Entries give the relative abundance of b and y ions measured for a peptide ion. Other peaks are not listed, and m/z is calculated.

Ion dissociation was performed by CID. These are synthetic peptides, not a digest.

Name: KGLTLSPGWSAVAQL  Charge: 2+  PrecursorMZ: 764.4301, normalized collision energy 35
260.160 <83> <y2>
299.208 <43> <b3>
331.198 <160> <y3>
349.216 <2> <b7++>
400.255 <38> <b4>
430.266 <53> <y4>
470.766 <15> <b9++>
501.303 <46> <y5>
513.340 <318> <b5>
514.282 <73> <b10++>
549.801 <72> <b11++>
588.335 <126> <y6>
599.335 <499> <b12++>
600.372 <660> <b6>
634.854 <434> <b13++>
697.424 <71> <b7>
698.883 <999> <b14++>
774.414 <11> <y7>
831.436 <10> <y8>
928.489 <446> <y9>
940.525 <294> <b9>
1015.521 <269> <y10>
1027.557 <89> <b10>
1098.594 <242> <b11>
1128.605 <21> <y11>
1197.663 <671> <b12>
1229.652 <31> <y12>
1268.700 <493> <b13>
1342.737 <6> <y13>
1396.758 <2> <b14>
1399.758 <8> <y14>

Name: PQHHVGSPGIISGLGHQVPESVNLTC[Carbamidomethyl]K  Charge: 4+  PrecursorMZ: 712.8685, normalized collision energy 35
248.458 <1> <b7+++>
280.809 <2> <b8+++>
300.156 <18> <b5++>
307.143 <13> <y2>
318.163 <8> <y5++>
363.178 <19> <b3>
367.697 <7> <y6++>
372.183 <28> <b7++>
408.191 <59> <y3>
411.213 <21> <y7++>
423.223 <2> <b13+++>
449.220 <89> <b9++>
460.918 <2> <b14+++>
471.238 <4> <y12+++>
490.245 <2> <y13+++>
500.236 <38> <b4>
505.762 <276> <b10++>
521.275 <39> <y4>
524.261 <498> <y9++>
525.611 <59> <b16+++>
527.940 <8> <y14+++>
562.304 <433> <b11++>
568.297 <432> <b17+++>
573.795 <9> <y10++>
575.958 <5> <y16+++>
599.305 <25> <b5>
601.320 <294> <b18+++>
605.820 <165> <b12++>
613.652 <29> <y17+++>
633.671 <8> <b19+++>
634.331 <24> <b13++>
635.318 <186> <y5>
637.824 <37> <y11++>
651.347 <40> <y18+++>
656.326 <19> <b6>
676.685 <64> <b20+++>
690.873 <177> <b14++>
702.705 <81> <y20+++>
706.354 <14> <y12++>
719.383 <1> <b15++>
734.387 <91> <y6>
734.864 <91> <y13++>
743.358 <66> <b7>
776.733 <12> <b23+++>
783.746 <44> <y23+++>
787.913 <42> <b16++>
791.406 <70> <y14++>
814.428 <91> <b24+++>
819.917 <304> <y15++>
821.419 <120> <y7>
829.432 <16> <y24+++>
848.110 <60> <b25+++>
851.942 <143> <b17++>
863.433 <531> <y16++>
875.118 <40> <y25+++>
897.433 <30> <b9>
901.454 <999> <b26+++>
901.476 <999> <b18++>
917.805 <38> <y26+++>
919.975 <352> <y17++>
950.461 <32> <y8>
976.517 <37> <y18++>
1005.028 <28> <y19++>
1010.517 <75> <b10>
1014.524 <58> <b20++>
1047.514 <499> <y9>
1053.554 <54> <y20++>
1058.040 <11> <b21++>
1107.574 <24> <b22++>
1123.601 <10> <b11>
1125.581 <102> <y22++>
1146.582 <30> <y10>
1164.596 <13> <b23++>
1175.115 <7> <y23++>
1210.633 <5> <b12>
1221.138 <4> <b24++>
1274.641 <6> <y11>

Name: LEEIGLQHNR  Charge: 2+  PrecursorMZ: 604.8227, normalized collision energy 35
175.119 <17> <y1>
243.134 <212> <b2>
289.162 <160> <y2>
334.185 <8> <y5++>
362.696 <62> <y6++>
372.177 <460> <b3>
419.238 <192> <y7++>
426.221 <285> <y3>
460.745 <17> <b8++>
483.759 <530> <y8++>
485.261 <80> <b4>
542.282 <112> <b5>
548.281 <250> <y9++>
554.279 <383> <y4>
655.366 <68> <b6>
667.363 <207> <y5>
724.385 <999> <y6>
783.425 <63> <b7>
837.469 <349> <y7>
920.484 <167> <b8>
966.512 <249> <y8>
1034.526 <61> <b9>
1095.554 <16> <y9>

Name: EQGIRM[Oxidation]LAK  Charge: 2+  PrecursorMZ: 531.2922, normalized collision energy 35
218.150 <145> <y2>
258.108 <126> <b2>
315.130 <33> <b3>
317.689 <4> <y5++>
331.234 <38> <y3>
402.742 <122> <y7++>
422.721 <48> <b7++>
428.214 <34> <b4>
458.239 <418> <b8++>
466.771 <999> <y8++>
478.269 <140> <y4>
584.315 <69> <b5>
634.370 <205> <y5>
731.350 <64> <b6>
747.455 <34> <y6>
804.476 <463> <y7>
844.435 <240> <b7>
915.472 <776> <b8>
932.535 <9> <y8>

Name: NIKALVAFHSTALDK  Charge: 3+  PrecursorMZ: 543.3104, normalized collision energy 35
188.116 <6> <y3++>
214.137 <32> <b4++>
228.134 <82> <b2>
262.140 <53> <y2>
274.158 <26> <y5++>
320.213 <7> <b6++>
356.229 <77> <b3>
375.224 <59> <y3>
386.203 <259> <y7++>
427.266 <93> <b4>
429.266 <69> <b8++>
446.261 <55> <y4>
459.738 <123> <y8++>
495.256 <296> <y9++>
497.795 <214> <b9++>
540.350 <1> <b5>
544.790 <6> <y10++>
547.309 <30> <y5>
601.332 <122> <y11++>
627.354 <86> <b12++>
634.341 <333> <y6>
636.851 <470> <y12++>
639.419 <76> <b6>
683.896 <99> <b13++>
700.898 <999> <y13++>
710.456 <127> <b7>
741.409 <339> <b14++>
757.440 <82> <y14++>
771.400 <141> <y7>
857.524 <165> <b8>
918.468 <52> <y8>
989.505 <37> <y9>
994.583 <4> <b9>
1081.615 <6> <b10>
1088.573 <4> <y10>
1182.663 <1> <b11>
1201.658 <1> <y11>
1253.700 <2> <b12>
1272.695 <3> <y12>

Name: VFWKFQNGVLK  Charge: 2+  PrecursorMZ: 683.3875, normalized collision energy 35
247.144 <49> <b2>
260.197 <73> <y2>
359.265 <21> <y3>
403.232 <5> <y7++>
416.287 <47> <y4>
433.223 <102> <b3>
467.279 <68> <y8++>
504.259 <12> <b8++>
530.330 <103> <y5>
553.793 <19> <b9++>
560.319 <659> <y9++>
561.318 <350> <b4>
610.335 <19> <b10++>
633.853 <338> <y10++>
658.388 <203> <y6>
708.387 <71> <b5>
805.457 <999> <y7>
836.445 <48> <b6>
933.552 <369> <y8>
950.488 <34> <b7>
1007.510 <25> <b8>
1106.578 <94> <b9>
1119.631 <221> <y9>
1219.662 <97> <b10>
1266.699 <2> <y10>

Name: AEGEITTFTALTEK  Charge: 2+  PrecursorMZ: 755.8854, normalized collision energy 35
258.108 <45> <b3>
276.155 <29> <y2>
377.203 <146> <y3>
387.151 <117> <b4>
405.224 <4> <y7++>
490.287 <125> <y4>
500.235 <174> <b5>
506.271 <1> <y9++>
561.324 <137> <y5>
601.283 <83> <b6>
627.335 <4> <y11++>
655.846 <99> <y12++>
662.372 <280> <y6>
702.330 <75> <b7>
720.367 <21> <y13++>
809.440 <301> <y7>
849.399 <75> <b8>
910.488 <380> <y8>
950.447 <47> <b9>
1011.536 <999> <y9>
1021.484 <48> <b10>
1124.620 <438> <y10>
1134.568 <103> <b11>
1235.615 <25> <b12>
1253.662 <24> <y11>
1310.684 <173> <y12>
1364.658 <10> <b13>

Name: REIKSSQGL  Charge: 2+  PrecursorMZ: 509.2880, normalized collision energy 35
189.123 <60> <y2>
264.169 <25> <b4++>
286.151 <205> <b2>
307.685 <32> <b5++>
317.182 <123> <y3>
351.201 <122> <b6++>
399.235 <794> <b3>
404.214 <68> <y4>
415.230 <187> <b7++>
431.237 <120> <y8++>
443.741 <671> <b8++>
491.246 <999> <y5>
527.330 <704> <b4>
614.362 <212> <b5>
619.341 <164> <y6>
701.394 <235> <b6>
732.425 <113> <y7>
829.453 <63> <b7>
861.468 <70> <y8>
886.474 <27> <b8>

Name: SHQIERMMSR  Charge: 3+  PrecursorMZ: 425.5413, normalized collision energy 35
175.119 <32> <y1>
177.082 <3> <b3++>
197.099 <73> <y3++>
225.098 <999> <b2>
262.151 <35> <y2>
262.620 <35> <y4++>
298.145 <1> <b5++>
340.670 <272> <y5++>
353.157 <130> <b3>
376.196 <85> <b6++>
393.191 <68> <y3>
405.191 <154> <y6++>
441.716 <24> <b7++>
461.733 <5> <y7++>
466.241 <36> <b4>
507.236 <31> <b8++>
524.232 <94> <y4>
525.763 <44> <y8++>
550.752 <22> <b9++>
594.292 <81> <y9++>
595.283 <42> <b5>
680.333 <6> <y5>
751.385 <2> <b6>
809.376 <2> <y6>
882.425 <2> <b7>

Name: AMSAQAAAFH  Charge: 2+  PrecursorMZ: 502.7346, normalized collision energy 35
156.077 <44> <y1>
203.085 <211> <b2>
290.117 <43> <b3>
303.145 <113> <y2>
322.661 <27> <y6++>
361.154 <70> <b4>
374.182 <437> <y3>
401.696 <190> <y8++>
445.219 <430> <y4>
467.216 <224> <y9++>
489.213 <180> <b5>
516.257 <269> <y5>
560.250 <240> <b6>
631.287 <267> <b7>
644.315 <374> <y6>
702.324 <71> <b8>
715.352 <95> <y7>
802.384 <999> <y8>
849.392 <77> <b9>

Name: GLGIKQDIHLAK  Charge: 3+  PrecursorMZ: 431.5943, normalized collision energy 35
147.113 <14> <y1>
166.121 <4> <y3++>
171.113 <53> <b2>
218.150 <17> <y2>
228.134 <13> <b3>
234.650 <106> <y4++>
291.192 <591> <y5++>
299.190 <3> <b6++>
331.234 <83> <y3>
341.218 <12> <b4>
348.706 <6> <y6++>
356.703 <10> <b7++>
412.735 <66> <y7++>
468.293 <141> <y4>
469.313 <26> <b5>
476.782 <114> <y8++>
481.775 <61> <b9++>
533.324 <19> <y9++>
538.317 <38> <b10++>
561.835 <999> <y10++>
573.835 <64> <b11++>
581.377 <17> <y5>
618.377 <1> <y11++>
696.404 <19> <y6>
712.399 <332> <b7>
824.462 <17> <y7>
825.483 <40> <b8>
952.557 <3> <y8>
962.542 <1> <b9>

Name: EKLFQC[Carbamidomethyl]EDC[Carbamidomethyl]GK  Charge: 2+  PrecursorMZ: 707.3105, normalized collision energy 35
204.134 <15> <y2>
258.145 <93> <b2>
304.621 <6> <y5++>
323.682 <11> <b5++>
364.165 <654> <y3>
371.229 <288> <b3>
384.636 <1> <y6++>
448.665 <7> <y7++>
468.218 <1> <b7++>
479.192 <211> <y4>
518.297 <153> <b4>
522.200 <21> <y8++>
525.732 <11> <b8++>
578.742 <26> <y9++>
605.747 <10> <b9++>
608.234 <173> <y5>
634.258 <53> <b10++>
642.789 <300> <y10++>
646.356 <82> <b5>
768.265 <781> <y6>
806.387 <33> <b6>
896.324 <448> <y7>
935.429 <79> <b7>
1043.392 <999> <y8>
1050.456 <479> <b8>
1156.476 <807> <y9>
1210.487 <50> <b9>
1267.508 <69> <b10>
1284.571 <2> <y10>